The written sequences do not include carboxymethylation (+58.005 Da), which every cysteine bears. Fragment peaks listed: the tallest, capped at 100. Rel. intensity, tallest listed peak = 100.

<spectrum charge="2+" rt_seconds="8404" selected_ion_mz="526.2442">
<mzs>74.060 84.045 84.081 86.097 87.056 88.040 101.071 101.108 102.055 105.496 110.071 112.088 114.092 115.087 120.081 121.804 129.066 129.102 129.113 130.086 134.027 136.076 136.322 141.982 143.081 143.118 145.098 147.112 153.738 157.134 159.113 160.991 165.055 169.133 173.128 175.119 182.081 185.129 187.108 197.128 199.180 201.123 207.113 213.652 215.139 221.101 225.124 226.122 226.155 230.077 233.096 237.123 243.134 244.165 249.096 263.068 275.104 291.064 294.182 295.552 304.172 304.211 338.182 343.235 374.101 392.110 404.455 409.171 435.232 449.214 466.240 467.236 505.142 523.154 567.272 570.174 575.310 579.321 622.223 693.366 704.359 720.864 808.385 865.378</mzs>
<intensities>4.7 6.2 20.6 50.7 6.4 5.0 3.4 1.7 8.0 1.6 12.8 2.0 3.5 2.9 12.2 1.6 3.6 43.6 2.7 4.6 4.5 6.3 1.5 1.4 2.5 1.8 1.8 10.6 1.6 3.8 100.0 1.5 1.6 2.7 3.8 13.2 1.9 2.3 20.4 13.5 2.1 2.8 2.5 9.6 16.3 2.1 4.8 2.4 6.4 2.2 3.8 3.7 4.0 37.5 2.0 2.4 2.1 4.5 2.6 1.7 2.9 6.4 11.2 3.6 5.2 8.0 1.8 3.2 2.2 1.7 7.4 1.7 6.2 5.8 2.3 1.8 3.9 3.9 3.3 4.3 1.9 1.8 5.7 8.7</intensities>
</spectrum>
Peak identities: 74.060 imm. T, 84.045 imm. E-H2O, 84.081 imm. K-NH3, 101.108 imm. K, 102.055 imm. E, 129.102 y1-H2O, 130.086 y1-NH3, 147.112 y1, 159.113 a2, 187.108 b2, 226.155 y2-H2O, 244.165 y2, 343.235 y3, 374.101 internal CET-H2O, 392.110 internal CET, 523.154 internal CETM, 704.359 y6, 865.378 y7
Sequences that fit: {"SVCETMVPK": "98%"}
Mods: only the fixed ones; Calculated mass: 1050.4726 Da; Precursor error: +1.2 ppm; Intensity explained: 48%; Backbone bonds with an ion: 5 of 8; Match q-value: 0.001; Measured neutral mass: 1050.474 Da; Order not shown by the fragments: S1-V2, E4-M6

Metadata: The study's record names Callithrix jacchus and Mus musculus. The sample: health: normal; time: adult; extract: postsynaptic density fraction. enzyme=trypsin. Mass spectrometer Q Exactive HF-X, fragmentation HCD.